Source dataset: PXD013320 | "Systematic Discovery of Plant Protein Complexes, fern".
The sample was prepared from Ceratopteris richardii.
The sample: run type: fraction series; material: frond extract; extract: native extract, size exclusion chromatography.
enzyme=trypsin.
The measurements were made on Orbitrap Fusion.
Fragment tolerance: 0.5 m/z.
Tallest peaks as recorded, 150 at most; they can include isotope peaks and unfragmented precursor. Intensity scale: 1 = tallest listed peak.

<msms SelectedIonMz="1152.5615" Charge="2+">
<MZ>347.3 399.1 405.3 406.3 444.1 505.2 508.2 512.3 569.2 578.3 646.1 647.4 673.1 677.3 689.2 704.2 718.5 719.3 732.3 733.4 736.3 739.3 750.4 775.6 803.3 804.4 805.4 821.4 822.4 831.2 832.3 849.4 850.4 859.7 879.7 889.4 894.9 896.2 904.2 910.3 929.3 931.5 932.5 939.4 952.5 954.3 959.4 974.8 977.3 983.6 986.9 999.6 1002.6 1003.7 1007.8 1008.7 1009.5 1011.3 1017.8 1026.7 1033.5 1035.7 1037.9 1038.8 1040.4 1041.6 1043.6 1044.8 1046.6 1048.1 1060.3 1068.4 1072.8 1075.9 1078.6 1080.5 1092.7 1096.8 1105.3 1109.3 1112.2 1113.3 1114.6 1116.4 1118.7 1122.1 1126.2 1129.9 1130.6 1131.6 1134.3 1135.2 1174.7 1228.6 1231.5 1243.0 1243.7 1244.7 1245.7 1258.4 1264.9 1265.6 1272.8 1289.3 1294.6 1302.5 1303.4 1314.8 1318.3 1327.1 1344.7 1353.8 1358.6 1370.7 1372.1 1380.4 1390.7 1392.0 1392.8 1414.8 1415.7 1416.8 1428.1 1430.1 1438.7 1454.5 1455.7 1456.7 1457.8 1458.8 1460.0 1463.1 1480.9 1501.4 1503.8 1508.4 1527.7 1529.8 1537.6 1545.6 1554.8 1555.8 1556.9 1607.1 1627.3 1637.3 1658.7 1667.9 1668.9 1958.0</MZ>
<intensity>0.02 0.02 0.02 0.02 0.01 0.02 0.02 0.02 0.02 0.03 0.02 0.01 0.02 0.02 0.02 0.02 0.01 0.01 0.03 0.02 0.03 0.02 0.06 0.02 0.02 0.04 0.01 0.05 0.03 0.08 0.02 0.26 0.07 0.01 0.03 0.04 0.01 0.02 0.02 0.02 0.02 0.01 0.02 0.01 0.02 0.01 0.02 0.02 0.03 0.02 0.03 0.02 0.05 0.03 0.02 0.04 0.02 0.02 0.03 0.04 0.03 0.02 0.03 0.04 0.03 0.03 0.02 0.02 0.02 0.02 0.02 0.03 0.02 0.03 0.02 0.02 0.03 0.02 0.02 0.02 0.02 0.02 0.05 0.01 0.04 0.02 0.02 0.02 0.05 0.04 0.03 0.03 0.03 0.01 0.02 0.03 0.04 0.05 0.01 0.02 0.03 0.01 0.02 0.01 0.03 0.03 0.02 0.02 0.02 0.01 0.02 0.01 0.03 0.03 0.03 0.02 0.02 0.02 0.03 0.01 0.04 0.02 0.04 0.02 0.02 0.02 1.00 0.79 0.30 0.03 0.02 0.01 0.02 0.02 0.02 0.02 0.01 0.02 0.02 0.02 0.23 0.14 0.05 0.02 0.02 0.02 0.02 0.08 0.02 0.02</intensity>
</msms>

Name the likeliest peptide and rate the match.
#1 GDGDYEIVPDLQINEWLATR [confident]

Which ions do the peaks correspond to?
508.2: b5; 732.3: b7-H2O; 733.4: b7-H2O 13C; 750.4: b7; 821.4: a8; 849.4: b8; 850.4: b8 13C; 889.4: y7; 1002.6: y8; 1003.7: y8 13C; 1130.6: y9; 1131.6: y9 13C; 1174.7: b11; 1243.7: y10; 1302.5: b12; 1303.4: b12 13C; 1415.7: b13; 1416.8: b13 13C; 1455.7: y12; 1456.7: y12 13C; 1554.8: y13; 1555.8: y13 13C; 1667.9: y14; 1668.9: y14 13C